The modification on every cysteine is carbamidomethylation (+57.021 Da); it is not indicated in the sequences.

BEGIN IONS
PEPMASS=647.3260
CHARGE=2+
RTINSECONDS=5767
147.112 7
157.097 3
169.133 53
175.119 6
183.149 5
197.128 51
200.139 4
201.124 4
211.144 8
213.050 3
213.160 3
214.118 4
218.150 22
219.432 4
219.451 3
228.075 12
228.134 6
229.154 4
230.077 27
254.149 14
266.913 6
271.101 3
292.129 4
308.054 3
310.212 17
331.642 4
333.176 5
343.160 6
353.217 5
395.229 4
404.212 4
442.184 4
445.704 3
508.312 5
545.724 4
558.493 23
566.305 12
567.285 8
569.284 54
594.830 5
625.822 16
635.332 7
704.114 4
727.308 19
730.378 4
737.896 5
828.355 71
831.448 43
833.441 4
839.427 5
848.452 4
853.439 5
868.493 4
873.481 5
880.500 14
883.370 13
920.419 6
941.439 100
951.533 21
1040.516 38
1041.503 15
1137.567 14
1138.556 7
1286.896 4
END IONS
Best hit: (+43.01)-LPVITCYADAK
Probability correct: 99%
Elemental formula: C57H92N14O18S
Monoisotopic mass: 1292.6435 Da
Precursor mass error: -4.7 ppm
Explained intensity: 58%
Protein match: Protein RRP5 homolog (PDCD11, Q14690)
Organism: Homo sapiens
Labelled peaks:
| m/z | ion |
|---|---|
| 147.112 | y1 |
| 218.150 | y2 |
| 333.176 | y3 |
| 404.212 | y4 |
| 567.285 | y5 |
| 727.308 | y6 |
| 828.355 | y7 |
| 941.439 | y8 |
| 1040.516 | y9 |
| 1137.567 | y10 |
| 569.284 | y10++ |
| 157.097 | b1 |
| 254.149 | b2 |
| 353.217 | b3 |
| 200.139 | y2-H2O |
| 201.124 | y2-NH3 |
| 169.133 | int(PV-CO) |
| 197.128 | int(PV) |
| 213.160 | int(VI) |
| 310.212 | int(PVI) |

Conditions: The sample derives from Homo sapiens. Sample details: strain: NB4; material: cells; medium: RPMI-1640; method: label-free nanoLC-MS/MS, Q Exactive, Top10 HCD. Protease for the digest: trypsin. Fragment ions were generated by HCD.